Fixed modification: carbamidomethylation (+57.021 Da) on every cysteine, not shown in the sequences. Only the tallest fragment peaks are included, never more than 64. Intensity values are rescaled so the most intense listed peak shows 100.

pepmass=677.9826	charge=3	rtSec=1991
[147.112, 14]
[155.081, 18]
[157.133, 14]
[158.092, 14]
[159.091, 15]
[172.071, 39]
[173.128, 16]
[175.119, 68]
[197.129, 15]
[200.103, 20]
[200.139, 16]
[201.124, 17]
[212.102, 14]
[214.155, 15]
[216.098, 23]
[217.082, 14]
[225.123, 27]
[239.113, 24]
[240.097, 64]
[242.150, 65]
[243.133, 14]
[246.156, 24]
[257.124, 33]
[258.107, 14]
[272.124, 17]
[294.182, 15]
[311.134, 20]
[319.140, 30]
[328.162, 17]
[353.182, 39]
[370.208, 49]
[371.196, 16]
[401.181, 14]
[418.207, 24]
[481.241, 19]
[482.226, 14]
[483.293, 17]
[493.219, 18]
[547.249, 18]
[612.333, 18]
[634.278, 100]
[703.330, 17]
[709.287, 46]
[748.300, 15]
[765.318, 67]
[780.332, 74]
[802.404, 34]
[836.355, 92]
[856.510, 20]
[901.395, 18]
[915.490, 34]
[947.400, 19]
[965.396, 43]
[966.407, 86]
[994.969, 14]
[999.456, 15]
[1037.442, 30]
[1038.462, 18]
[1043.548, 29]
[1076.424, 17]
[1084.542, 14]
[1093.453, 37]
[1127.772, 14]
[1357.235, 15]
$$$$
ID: LQQLEQAQQEAMSENER
P(correct): 99%
Modifications: none | Molecular formula: C81H134N26O33S | Calculated monoisotopic mass: 2030.9327 Da | Bond coverage: 12 of 16 | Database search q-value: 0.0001
Marked peaks:
  158.092 y1-17
  175.119 y1
  200.103 internal QA
  214.155 a2
  217.082 internal SE
  225.123 b2-17
  240.097 internal EQ-18
  242.150 b2
  243.133 internal LE
  257.124 internal QQ
  258.107 internal EQ
  328.162 internal QAQ
  353.182 b3-17
  370.208 b3
  401.181 y3-17
  418.207 y3
  483.293 b4
  547.249 y4
  612.333 b5
  634.278 y5
  748.300 y6-17
  765.318 y6
  836.355 y7
  947.400 y8-18
  965.396 y8
  1076.424 y9-17
  1093.453 y9

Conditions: Biological source: Madurella mycetomatis. Madurella mycetomatis grain formation was studied in a Galleria mellonella larval infection model by transcriptomics. Conditions of this sample: strain: MM55; material: mycelia; treatment: iron limitation; time: 7 days; medium: iron-deplete yeast nitrogen base with glucose and glutamine, pH 6.5; extract: SDS lysate, FASP tryptic digest. The enzyme used for digestion was trypsin. Which instrument and fragmentation? Q Exactive and HCD.